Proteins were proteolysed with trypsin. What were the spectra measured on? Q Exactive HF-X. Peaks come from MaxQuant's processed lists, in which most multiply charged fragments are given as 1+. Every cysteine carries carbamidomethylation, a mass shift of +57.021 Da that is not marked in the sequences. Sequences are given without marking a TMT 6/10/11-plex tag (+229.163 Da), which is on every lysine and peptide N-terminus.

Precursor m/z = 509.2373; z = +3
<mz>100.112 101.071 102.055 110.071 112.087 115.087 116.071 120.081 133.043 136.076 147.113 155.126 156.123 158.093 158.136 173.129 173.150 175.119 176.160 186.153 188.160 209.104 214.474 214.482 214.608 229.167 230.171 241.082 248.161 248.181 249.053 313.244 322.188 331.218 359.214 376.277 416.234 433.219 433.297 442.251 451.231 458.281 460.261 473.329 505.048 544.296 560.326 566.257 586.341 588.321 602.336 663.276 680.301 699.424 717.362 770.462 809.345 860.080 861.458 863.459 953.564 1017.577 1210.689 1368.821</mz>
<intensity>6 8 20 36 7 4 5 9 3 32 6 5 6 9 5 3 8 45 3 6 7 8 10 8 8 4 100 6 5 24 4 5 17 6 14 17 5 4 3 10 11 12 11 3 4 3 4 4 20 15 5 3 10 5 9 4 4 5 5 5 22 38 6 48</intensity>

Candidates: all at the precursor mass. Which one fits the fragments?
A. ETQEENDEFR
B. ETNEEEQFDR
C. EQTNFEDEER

Answer: A, ETQEENDEFR. b and y ions with a match: 10 for A, 3 for B and 3 for C.

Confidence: 99%
Fragment ions: y1 = 175.119 | y2 = 322.188 | y3 = 451.231 | y4 = 566.257 | y5 = 680.301 | y6 = 809.345 | b1 = 359.214 | b2 = 460.261 | b3 = 588.321 | b4 = 717.362 | y1-NH3 = 158.093 | y3-H2O = 433.219 | y5-NH3 = 663.276 | b2-H2O = 442.251 | a1 = 331.218 | a3 = 560.326 | immonium Q = 101.071 | immonium E = 102.055 | immonium R-NH3 = 112.087 | immonium F = 120.081 | intact tag = 230.171